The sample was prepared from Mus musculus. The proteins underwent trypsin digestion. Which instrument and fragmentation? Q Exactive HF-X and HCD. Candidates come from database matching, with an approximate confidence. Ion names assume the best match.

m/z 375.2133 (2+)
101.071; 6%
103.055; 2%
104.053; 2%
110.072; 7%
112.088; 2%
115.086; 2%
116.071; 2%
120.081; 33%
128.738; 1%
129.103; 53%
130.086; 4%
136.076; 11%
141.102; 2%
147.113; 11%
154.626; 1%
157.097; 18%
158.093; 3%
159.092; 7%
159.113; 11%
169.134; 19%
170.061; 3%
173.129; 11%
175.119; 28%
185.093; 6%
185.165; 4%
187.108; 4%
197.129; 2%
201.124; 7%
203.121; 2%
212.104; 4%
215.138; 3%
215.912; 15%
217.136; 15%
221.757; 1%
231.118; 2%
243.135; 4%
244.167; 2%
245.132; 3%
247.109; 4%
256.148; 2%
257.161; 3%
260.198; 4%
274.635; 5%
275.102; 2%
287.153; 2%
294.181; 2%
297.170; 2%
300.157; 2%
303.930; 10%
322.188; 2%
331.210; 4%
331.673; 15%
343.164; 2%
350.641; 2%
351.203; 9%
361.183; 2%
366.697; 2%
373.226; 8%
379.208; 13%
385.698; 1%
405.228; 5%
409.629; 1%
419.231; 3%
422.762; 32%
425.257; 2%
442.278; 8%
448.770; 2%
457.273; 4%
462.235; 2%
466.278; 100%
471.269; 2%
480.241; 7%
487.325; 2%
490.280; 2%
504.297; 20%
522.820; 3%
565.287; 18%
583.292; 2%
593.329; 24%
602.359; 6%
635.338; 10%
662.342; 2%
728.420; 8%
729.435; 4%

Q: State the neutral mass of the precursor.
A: That works out to 748.412 Da: (m/z − 1.00728) × 2.

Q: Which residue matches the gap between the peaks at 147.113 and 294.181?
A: The two peaks differ by 147.068; this matches phenylalanine (F), residue mass 147.068.

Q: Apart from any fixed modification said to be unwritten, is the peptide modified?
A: None.

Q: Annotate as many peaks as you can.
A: y1 at 147.113, y2 at 294.181, y3 at 351.203, y4 at 480.241, y5 at 593.329, y5 2+ at 297.170, b2 at 157.097, y1-NH3 at 130.086, y4-H2O at 462.235, a2 at 129.103, precursor-NH3 2+ at 366.697, internal LEG at 300.157, imm F at 120.081

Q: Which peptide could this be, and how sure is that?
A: GVLEGFK, probability 0.98

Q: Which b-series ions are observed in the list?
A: b2.